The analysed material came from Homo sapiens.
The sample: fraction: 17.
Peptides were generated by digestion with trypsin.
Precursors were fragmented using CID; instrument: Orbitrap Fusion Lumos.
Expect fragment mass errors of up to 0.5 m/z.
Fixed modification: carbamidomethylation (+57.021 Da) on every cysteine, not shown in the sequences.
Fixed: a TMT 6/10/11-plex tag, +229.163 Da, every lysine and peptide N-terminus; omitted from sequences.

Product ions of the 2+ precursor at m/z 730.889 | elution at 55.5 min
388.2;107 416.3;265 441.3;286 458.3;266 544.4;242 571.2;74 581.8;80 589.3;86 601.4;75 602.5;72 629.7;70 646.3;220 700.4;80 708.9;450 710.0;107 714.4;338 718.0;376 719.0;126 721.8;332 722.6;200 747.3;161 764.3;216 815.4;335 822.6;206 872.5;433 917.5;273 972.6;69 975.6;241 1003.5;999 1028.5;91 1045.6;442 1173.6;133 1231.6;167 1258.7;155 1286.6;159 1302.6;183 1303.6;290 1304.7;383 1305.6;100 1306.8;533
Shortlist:
#1 GEQGLTGMP[+15.9949]GIR - fairly high
#2 GEQGLTGM[+15.9949]PGIR - very low
The doubt is over which residue is modified.
Modified residues: oxidation on P9
Formula: C58[13C]4H106N17[15N]O20S
Monoisotopic mass: 1459.7656 Da
Backbone bonds with an ion: 9 of 11
Protein match: Collagen alpha-1(XVII) chain (COL17A1, Q9UMD9)
Position in protein: 755-766
Organism: Homo sapiens
Residues whose order the peaks leave open: G1-E2, P9-G10
Marked peaks (first sequence):
388.2;107(a2) 416.3;265(b2) 441.3;286(y4-NH3) 458.3;266(y4) 544.4;242(b3) 571.2;74(y5-H2O) 581.8;80(?) 589.3;86(y5) 601.4;75(b4) 602.5;72(?) 629.7;70(?) 646.3;220(y6) 700.4;80(?) 708.9;450(?) 710.0;107(?) 714.4;338(b5) 718.0;376(?) 719.0;126(?) 721.8;332(prec-H2O++) 722.6;200(?) 747.3;161(y7) 764.3;216(?) 815.4;335(b6) 822.6;206(?) 872.5;433(b7) 917.5;273(y9) 972.6;69(?) 975.6;241(a8) 1003.5;999(b8) 1028.5;91(y10-NH3) 1045.6;442(y10) 1173.6;133(b10) 1231.6;167(?) 1258.7;155(a11) 1286.6;159(b11) 1302.6;183(?) 1303.6;290(?) 1304.7;383(?) 1305.6;100(?) 1306.8;533(?)